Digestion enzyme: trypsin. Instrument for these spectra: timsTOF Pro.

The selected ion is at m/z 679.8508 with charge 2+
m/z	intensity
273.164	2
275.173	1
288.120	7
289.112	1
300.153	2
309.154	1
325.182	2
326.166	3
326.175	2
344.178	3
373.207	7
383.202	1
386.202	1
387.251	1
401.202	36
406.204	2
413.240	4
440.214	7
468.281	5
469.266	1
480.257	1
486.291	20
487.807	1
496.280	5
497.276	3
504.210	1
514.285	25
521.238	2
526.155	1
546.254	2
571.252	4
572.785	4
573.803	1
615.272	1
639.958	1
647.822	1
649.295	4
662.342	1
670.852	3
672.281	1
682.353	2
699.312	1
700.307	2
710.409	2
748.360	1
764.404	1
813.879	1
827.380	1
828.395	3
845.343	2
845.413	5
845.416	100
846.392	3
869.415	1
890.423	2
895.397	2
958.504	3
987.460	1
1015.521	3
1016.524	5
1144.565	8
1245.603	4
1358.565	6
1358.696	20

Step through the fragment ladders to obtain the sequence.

Given a precursor m/z of 679.8508 and a charge of 2+, the neutral mass equals 1357.687 Da.

y series from the C-terminal end, starting value H2O + H+ (19.018):
y2 275.173: +256.155 = a gap consistent with K + Q
y3 406.204: +131.031 = M
y4 521.238: +115.034 = D
y5 649.295: +128.057 = Q
y6 748.360: +99.065 = V
y7 845.416: +97.056 = P
y8 958.504: +113.088 = L/I
y9 1015.521: +57.017 = G
y10 1144.565: +129.044 = E
y11 1245.603: +101.038 = T
The whole peptide (MH+) lies 113.09 above the last y ion, matching L/I

Series: b; read from: N-terminus; start: a proton (1.007):
b(n) 344.178: +343.171 = a gap, not read here
b(n) 401.202: +57.024 = G
b(n) 514.285: +113.083 = L/I
b(n) 710.409: +196.124 = a gap consistent with P + V

So far the sequence reads LTEGLPVQDM[256.155], with masses in place of the unread parts. I and L are not distinguished.

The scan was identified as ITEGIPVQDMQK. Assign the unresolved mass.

256.155 Da is QK, whose residues add up to 256.154.
Calculated mass 1357.691 Da; observed 1357.687 Da.

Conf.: 99%
Fragment assignments:
275.173,y2
406.204,y3
521.238,y4
649.295,y5
748.360,y6
845.416,y7
958.504,y8
1015.521,y9
1144.565,y10
572.785,y10²⁺
1245.603,y11
344.178,b3
401.202,b4
514.285,b5
710.409,b7
504.210,y4-NH3
828.395,y7-NH3
326.175,b3-H2O
496.280,b5-H2O
373.207,a4
486.291,a5
670.852,prec-H2O²⁺
1358.696,prec
288.120,internal-TEG
300.153,internal-EGI
440.214,internal-PVQD
571.252,internal-PVQDM
699.312,internal-PVQDMQ